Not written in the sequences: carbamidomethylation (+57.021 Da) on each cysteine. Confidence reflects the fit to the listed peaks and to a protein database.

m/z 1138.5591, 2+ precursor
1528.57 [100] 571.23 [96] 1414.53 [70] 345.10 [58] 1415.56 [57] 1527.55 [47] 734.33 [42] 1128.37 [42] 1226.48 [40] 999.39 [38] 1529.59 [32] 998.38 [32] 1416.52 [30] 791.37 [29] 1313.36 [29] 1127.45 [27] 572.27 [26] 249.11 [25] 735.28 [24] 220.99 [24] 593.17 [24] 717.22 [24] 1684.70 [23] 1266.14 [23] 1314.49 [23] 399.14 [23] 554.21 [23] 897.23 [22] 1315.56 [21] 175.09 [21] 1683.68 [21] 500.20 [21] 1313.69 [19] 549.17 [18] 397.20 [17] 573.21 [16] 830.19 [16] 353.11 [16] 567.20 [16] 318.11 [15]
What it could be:
1. TFSQEGVLTSVETYYPEVAR (high, 99%)
Modifications: none
Chemical formula: C102H154N24O35
Bond coverage: 13 of 19
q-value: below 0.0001
Organism: Trichodesmium erythraeum
Residues the ladder does not order: T1-F2, S3-E5, G6-V7, P16-E17, V18-A19
Assignments: 175.09 = y1; 220.99 = a2; 249.11 = b2; 318.11 = b3-H2O; 345.10 = y3; 554.21 = y5-NH3; 571.23 = y5; 572.27 = y5 isotope; 593.17 = b5; 717.22 = y6-NH3; 734.33 = y6; 735.28 = y6 isotope; 897.23 = y7; 998.38 = y8; 1127.45 = y9; 1226.48 = y10; 1313.36 = y11; 1414.53 = y12; 1415.56 = y12 isotope; 1527.55 = y13; 1683.68 = y15; 1684.70 = y15 isotope

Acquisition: The sample under study is from Trichodesmium erythraeum IMS101. Conditions of this sample: strain: IMS101. Digestion protease: trypsin. The measurements were made on Orbitrap Fusion. Fragments were measured at unit resolution, so match them within 0.5 m/z.